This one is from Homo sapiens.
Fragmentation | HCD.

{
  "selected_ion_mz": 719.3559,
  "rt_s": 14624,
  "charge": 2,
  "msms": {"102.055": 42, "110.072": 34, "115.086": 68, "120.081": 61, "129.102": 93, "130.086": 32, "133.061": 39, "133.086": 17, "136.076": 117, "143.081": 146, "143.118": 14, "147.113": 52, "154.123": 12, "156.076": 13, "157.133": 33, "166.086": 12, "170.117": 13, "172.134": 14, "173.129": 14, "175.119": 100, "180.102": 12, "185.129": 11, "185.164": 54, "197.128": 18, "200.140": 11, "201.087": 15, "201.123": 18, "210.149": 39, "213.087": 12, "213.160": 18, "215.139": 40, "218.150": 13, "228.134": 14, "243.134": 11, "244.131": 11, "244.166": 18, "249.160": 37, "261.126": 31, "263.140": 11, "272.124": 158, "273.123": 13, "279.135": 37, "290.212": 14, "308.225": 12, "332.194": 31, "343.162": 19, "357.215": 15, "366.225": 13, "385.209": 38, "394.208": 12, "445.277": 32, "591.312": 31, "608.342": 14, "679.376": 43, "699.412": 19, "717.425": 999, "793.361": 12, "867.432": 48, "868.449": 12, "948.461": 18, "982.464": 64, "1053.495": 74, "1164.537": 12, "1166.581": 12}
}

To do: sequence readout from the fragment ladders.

The precursor sits at m/z 719.3559 with charge 2+, so the neutral mass is 1436.697 Da.

From a start of water plus a proton (19.018), the y ions read from the C-terminal end:
y1 147.113: +128.095 = K
y2 218.150: +71.037 = A
y3 332.194: +114.044 = N
y4 445.277: +113.083 = L/I
y5 608.342: +163.065 = Y
y6 679.376: +71.034 = A
y8 867.432: +188.056 = a gap, perhaps G + M
y9 982.464: +115.032 = D
y10 1053.495: +71.031 = A
y11 1166.581: +113.086 = L/I
From the final y ion to the whole peptide (MH+): 271.12 = a gap, perhaps D + R

b-ion series, N-terminus onward, starting at 1.007 (a proton):
b2 143.081: +142.074 = tentatively A + A
b3 272.124: +129.043 = E
b4 385.209: +113.085 = L/I

That gives [142.074]ELAD[188.056]AYLNAK; these steps do not settle the rest. L stands for leucine or isoleucine, which have the same mass.

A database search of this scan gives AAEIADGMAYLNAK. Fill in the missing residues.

AA accounts for the 142.074 gap (calc. 142.074).
GM accounts for the 188.056 gap (calc. 188.062).
Peptide mass: 1436.697 Da (calculated).

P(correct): 99%
Marked peaks:
immonium E: 102.055
a2: 115.086
y1-18: 129.102
y1-17: 130.086
immonium Y: 136.076
b2: 143.081
y1: 147.113
y2-18: 200.140
y2-17: 201.123
y2: 218.150
a3: 244.131
b3: 272.124
y3: 332.194
a4: 357.215
b4: 385.209
y4: 445.277
y5-17: 591.312
y5: 608.342
y6: 679.376
y8: 867.432
y9: 982.464
y10: 1053.495
y11: 1166.581